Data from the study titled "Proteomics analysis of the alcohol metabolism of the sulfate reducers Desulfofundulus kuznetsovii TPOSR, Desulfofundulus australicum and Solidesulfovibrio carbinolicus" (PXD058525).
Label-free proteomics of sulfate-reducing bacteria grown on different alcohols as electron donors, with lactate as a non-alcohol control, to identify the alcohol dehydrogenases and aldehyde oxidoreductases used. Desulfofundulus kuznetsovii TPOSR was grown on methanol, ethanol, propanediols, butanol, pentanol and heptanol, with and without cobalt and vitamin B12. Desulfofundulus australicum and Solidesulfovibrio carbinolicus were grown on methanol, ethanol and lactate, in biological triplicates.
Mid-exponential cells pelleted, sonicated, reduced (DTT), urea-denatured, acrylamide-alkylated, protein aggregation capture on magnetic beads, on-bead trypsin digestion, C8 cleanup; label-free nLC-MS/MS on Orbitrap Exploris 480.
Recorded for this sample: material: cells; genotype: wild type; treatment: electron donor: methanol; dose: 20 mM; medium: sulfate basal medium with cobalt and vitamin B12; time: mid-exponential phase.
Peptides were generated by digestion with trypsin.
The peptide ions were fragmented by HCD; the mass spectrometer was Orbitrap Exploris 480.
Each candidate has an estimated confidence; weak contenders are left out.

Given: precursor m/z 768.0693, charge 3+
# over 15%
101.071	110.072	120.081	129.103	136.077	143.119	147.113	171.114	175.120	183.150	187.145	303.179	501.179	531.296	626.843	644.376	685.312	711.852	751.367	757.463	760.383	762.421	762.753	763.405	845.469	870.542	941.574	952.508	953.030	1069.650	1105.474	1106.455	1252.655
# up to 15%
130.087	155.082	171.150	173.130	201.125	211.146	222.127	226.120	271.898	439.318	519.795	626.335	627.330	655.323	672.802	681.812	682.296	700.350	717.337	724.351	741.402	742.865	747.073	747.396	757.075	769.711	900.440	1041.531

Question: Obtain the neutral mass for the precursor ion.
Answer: 2301.186 Da, the result of (m/z minus 1.00728) times 3.

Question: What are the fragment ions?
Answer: 175.120 y1 +R, 303.179 y2 +Q, 531.296 y4 +LD, 644.376 y5 +L, 757.463 y6 +L, 870.542 y7 +L, 941.574 y8 +A, 1069.650 y9 +Q, 501.179 b4, 685.312 b6 +IA, 1105.474 b10, 672.802 b12-NH3++, 101.071 immonium Q, 110.072 immonium H, 120.081 immonium F

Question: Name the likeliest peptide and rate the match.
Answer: M[Oxidation]TDHIAFSADKQALLLLDQR 99%

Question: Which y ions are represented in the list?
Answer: y1, y2, y4, y5, y6, y7, y8 and y9.